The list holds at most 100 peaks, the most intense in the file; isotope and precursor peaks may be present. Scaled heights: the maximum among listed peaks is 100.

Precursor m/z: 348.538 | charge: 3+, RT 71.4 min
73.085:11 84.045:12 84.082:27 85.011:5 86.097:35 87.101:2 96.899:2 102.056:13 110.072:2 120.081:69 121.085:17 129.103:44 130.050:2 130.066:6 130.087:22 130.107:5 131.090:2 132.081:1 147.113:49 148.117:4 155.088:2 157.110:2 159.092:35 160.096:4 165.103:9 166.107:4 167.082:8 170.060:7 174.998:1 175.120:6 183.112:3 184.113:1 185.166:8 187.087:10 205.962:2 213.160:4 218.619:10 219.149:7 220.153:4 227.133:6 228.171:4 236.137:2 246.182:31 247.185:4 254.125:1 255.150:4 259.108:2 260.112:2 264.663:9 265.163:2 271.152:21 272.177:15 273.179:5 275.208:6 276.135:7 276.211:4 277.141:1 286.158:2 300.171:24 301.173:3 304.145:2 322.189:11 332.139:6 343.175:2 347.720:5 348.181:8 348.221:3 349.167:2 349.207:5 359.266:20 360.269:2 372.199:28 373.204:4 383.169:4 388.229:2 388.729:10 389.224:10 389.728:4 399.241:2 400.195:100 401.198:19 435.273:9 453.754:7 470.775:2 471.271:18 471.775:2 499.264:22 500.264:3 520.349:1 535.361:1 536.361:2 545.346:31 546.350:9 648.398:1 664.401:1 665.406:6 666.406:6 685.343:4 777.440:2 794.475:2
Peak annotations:
m/z 147.113: y1
m/z 246.182: y2
m/z 359.266: y3
m/z 545.346: y4
m/z 271.152: b2
m/z 400.195: b3
m/z 499.264: b4
m/z 685.343: b5
m/z 343.175: b5++
m/z 129.103: y1-H2O
m/z 130.087: y1-NH3
m/z 228.171: y2-H2O
m/z 264.663: y4-NH3++
m/z 254.125: b2-NH3
m/z 383.169: b3-NH3
m/z 372.199: a3
m/z 471.271: a4
m/z 185.166: LV-CO internal
m/z 213.160: LV internal
m/z 272.177: WL-CO internal
m/z 286.158: VW internal
m/z 300.171: WL internal
m/z 399.241: VWL internal
m/z 84.045: immonium E-H2O
m/z 84.082: immonium K-NH3
m/z 86.097: immonium L/I
m/z 102.056: immonium E
m/z 159.092: immonium W
m/z 87.101: immonium L/I isotope
m/z 131.090: y1-NH3 isotope
m/z 148.117: y1 isotope
m/z 160.096: immonium W isotope
m/z 247.185: y2 isotope
m/z 265.163: y4-NH3++ isotope
m/z 273.179: WL-CO internal isotope
m/z 301.173: WL internal isotope
m/z 360.269: y3 isotope
m/z 373.204: a3 isotope
m/z 401.198: b3 isotope
m/z 500.264: b4 isotope
m/z 546.350: y4 isotope
Best candidate: RNEVWLVK
Assignment confidence: 99%
Modified residues: none | Elemental formula: C48H78N14O12 | Bonds covered: 6 of 7 | Protein match: Heme-binding protein 1 (Hebp1, Q9R257) | Position in protein: 182-189 | Taxon: Mus musculus

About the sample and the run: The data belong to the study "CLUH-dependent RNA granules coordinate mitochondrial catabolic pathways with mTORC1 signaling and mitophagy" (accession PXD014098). Sample organism: Mus musculus. Sample details: material: primary hepatocytes; genotype: liver-specific Cluh knockout. Digestion: trypsin. These are HCD spectra acquired on Q Exactive.